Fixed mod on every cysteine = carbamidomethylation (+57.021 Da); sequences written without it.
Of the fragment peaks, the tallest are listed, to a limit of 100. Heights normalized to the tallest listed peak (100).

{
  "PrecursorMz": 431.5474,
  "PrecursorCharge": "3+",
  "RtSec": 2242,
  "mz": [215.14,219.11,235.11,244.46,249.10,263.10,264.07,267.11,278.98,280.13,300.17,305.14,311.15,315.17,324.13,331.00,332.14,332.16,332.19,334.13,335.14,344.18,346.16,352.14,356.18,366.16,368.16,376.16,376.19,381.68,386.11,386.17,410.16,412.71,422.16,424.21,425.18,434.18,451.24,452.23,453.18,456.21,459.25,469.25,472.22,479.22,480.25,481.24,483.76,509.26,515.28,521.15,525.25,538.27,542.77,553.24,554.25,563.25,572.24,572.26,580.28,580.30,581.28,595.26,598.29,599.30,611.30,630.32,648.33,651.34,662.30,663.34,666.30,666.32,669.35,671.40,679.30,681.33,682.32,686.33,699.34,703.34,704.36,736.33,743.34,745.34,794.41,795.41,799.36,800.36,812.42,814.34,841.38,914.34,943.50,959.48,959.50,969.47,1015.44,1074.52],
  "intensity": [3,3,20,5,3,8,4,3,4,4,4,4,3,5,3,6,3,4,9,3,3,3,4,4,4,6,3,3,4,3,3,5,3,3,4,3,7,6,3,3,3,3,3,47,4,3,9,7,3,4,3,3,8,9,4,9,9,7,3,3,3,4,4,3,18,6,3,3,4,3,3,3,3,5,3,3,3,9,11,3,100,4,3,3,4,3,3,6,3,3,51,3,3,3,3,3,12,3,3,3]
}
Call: unknown

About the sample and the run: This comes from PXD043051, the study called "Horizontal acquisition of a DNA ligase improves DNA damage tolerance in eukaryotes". Biological source: Adineta vaga. The protein sample was treated with trypsin for digestion. For these measurements the instrument was timsTOF Pro.